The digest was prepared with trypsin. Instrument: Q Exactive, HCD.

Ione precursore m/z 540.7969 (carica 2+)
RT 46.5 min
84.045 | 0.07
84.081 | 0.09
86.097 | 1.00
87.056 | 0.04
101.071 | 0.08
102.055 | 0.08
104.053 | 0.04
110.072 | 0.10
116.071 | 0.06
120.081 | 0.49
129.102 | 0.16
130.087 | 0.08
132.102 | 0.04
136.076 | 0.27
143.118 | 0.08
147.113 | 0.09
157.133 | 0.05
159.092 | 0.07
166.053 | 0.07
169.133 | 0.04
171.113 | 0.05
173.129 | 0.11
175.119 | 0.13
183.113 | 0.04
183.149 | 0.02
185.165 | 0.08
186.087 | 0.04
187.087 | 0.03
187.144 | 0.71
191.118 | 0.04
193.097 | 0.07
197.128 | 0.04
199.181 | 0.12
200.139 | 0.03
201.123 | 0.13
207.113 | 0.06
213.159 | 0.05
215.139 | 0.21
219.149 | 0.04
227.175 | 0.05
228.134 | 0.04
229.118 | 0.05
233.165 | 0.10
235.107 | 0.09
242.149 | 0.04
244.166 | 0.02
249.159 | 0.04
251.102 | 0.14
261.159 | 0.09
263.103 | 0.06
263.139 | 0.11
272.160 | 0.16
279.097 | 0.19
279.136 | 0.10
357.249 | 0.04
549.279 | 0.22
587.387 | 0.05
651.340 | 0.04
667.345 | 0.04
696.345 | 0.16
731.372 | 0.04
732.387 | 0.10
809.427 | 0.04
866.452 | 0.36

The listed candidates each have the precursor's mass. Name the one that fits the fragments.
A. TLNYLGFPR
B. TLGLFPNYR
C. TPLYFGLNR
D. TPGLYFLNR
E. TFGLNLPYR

It's B: TLGLFPNYR. Compare the matched b and y ions: 4 for A, 7 for B, 1 for C, 1 for D and 1 for E.

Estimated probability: 0.99
Annotated peaks:
175.119  y1 +R
549.279  y4 +PNY
696.345  y5 +F
809.427  y6 +L
866.452  y7 +G
215.139  b2 +TL
272.160  b3 +G
197.128  b2-H2O
187.144  a2
244.166  a3
143.118  internal LG-CO
171.113  internal LG
233.165  internal LF-CO
261.159  internal LF
86.097  imm(L/I)
87.056  imm(N)
120.081  imm(F)
136.076  imm(Y)